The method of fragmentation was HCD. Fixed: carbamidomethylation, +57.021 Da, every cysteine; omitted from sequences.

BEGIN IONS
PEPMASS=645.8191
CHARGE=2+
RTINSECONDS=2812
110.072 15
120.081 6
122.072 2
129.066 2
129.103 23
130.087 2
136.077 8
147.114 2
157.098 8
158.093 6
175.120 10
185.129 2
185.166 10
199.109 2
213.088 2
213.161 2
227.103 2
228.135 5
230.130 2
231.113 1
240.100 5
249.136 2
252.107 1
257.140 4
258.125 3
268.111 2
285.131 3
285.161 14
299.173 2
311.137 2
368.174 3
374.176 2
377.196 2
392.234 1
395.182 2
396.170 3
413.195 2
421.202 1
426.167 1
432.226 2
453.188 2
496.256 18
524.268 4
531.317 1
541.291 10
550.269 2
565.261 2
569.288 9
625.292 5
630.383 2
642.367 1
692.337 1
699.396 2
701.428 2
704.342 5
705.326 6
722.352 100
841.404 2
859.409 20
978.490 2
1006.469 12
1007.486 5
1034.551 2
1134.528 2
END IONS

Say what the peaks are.
y1 +R at 175.120, y4 +FSS at 496.256, y5 +E at 625.292, y6 +P at 722.352, y7 +H at 859.409, y8 +F at 1006.469, y9 +Q at 1134.528, b2 +GV at 157.098, b3 +Q at 285.161, b4 +F at 432.226, b5 +H at 569.288, y1-NH3 at 158.093, y6-H2O at 704.342, y6-NH3 at 705.326, y7-H2O at 841.404, y7-H2O(2+) at 421.202, a2 at 129.103, a5 at 541.291, int. PE-CO at 199.109, int. PE at 227.103, int. VQ at 228.135, int. PEF at 374.176, int. QFH at 413.195, H immonium at 110.072, F immonium at 120.081

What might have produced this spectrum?
GVQFHPEFSSR
ID confidence: almost certain
Also possible: none found

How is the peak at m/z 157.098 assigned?
The peak at m/z 157.098 is b2: the first 2 residues (GV), charge 1+.

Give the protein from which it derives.
CTP synthase 2 (CTPS2, Q9NRF8), residues 522 to 532.